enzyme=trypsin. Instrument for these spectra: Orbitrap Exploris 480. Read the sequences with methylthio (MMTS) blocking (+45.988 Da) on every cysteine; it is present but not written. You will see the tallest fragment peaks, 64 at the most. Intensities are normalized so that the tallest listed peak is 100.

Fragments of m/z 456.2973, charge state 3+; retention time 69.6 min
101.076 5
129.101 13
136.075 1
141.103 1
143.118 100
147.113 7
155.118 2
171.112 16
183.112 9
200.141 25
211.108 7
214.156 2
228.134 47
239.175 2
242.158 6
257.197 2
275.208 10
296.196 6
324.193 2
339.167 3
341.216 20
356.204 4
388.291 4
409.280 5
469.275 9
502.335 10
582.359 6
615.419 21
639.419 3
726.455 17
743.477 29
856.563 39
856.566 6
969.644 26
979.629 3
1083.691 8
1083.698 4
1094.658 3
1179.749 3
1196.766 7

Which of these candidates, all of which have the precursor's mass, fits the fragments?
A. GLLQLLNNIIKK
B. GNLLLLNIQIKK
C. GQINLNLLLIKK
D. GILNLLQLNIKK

Final answer: D, GILNLLQLNIKK. b and y ion matches: 7 for A, 6 for B, 3 for C and 11 for D.

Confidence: confident, 99%
Peak annotations:
- y1-H2O, 129.101
- a2, 143.118
- y1, 147.113
- b2, 171.112
- internal-LN-CO, 200.141
- internal-LN, 228.134
- y2-H2O, 257.197
- y2, 275.208
- internal-ILN, 341.216
- y3, 388.291
- internal-NLLQ, 469.275
- y4, 502.335
- y5, 615.419
- y6-NH3, 726.455
- y6, 743.477
- y7, 856.563
- y8, 969.644
- y9, 1083.691
- y10-NH3, 1179.749
- y10, 1196.766